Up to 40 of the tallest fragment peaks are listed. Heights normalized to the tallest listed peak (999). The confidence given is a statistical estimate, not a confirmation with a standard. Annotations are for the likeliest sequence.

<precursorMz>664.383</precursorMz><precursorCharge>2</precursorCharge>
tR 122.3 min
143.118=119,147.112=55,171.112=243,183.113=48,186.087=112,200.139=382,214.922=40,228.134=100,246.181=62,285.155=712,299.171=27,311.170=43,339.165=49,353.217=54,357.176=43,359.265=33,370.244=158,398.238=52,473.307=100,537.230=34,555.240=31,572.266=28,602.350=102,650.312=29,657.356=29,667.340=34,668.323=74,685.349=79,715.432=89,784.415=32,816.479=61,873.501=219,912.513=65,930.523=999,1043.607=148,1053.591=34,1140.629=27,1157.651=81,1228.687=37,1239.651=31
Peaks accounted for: 147.11: y1, 246.18: y2, 359.27: y3, 473.31: y4, 602.35: y5, 715.43: y6, 816.48: y7, 873.50: y8, 930.52: y9, 1043.61: y10, 1157.65: y11, 1228.69: y12, 171.11: b2, 285.16: b3, 398.24: b4, 912.51: y9-H2O, 1140.63: y11-NH3, 143.12: a2, 370.24: a4, 186.09: internal-AN, 200.14: internal-NI-CO, 228.13: internal-NI, 299.17: internal-ANI, 339.17: internal-IEN-H2O, 357.18: internal-IEN
Assignment: VANIGGTIENIVK [99%]
Modified residues: none
Bonds covered: 12 of 12
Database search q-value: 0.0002
Precursor neutral mass: 1326.751 Da

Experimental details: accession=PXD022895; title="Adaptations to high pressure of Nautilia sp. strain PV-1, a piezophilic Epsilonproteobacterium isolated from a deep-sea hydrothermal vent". Sample from Nautilia sp. PV-1. Conditions of this sample: strain: PV-1; material: cells; genome: NZ_CP026530. The protein sample was treated with trypsin for digestion. Mass spectrometer used: Q Exactive HF.